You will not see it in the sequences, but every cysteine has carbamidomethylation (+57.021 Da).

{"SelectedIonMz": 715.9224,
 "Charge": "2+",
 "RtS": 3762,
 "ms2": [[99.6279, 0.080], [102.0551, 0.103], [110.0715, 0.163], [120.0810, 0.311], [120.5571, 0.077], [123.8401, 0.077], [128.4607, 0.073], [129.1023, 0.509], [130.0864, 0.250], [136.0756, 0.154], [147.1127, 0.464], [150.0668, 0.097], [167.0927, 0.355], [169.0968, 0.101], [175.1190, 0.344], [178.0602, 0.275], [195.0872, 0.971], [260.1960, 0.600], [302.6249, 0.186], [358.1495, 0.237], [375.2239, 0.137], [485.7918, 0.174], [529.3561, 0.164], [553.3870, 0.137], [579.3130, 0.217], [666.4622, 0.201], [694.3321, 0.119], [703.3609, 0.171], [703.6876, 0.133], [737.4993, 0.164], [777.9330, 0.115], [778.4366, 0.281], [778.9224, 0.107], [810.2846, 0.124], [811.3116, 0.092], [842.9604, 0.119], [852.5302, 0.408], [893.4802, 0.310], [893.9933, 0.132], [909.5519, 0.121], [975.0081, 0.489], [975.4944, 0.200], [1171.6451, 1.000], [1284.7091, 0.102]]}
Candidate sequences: {"RVAILIADGFDLK": "99%"}
Chemical formula: C66H111N17O18
Theoretical neutral mass: 1429.8293 Da
Intensity explained: 44%
Precursor neutral mass: 1429.830 Da
Residues whose order the peaks leave open: R1-L5
Fragment matches: 120.0810 is F immonium; 129.1023 is y1-H2O; 130.0864 is y1-NH3; 147.1127 is y1; 260.1960 is y2; 375.2239 is y3; 553.3870 is b5; 579.3130 is y5; 666.4622 is b6; 694.3321 is y6; 737.4993 is b7; 852.5302 is b8; 909.5519 is b9; 1171.6451 is b11

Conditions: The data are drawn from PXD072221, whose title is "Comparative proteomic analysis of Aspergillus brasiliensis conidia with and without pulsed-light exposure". The sample analysed here came from Aspergillus brasiliensis CBS 101740. Sample conditions: strain: CBS 101740; material: conidia; treatment: untreated control; dose: 0 J/cm2. The proteins had been digested by trypsin. Spectrometer: Q Exactive HF.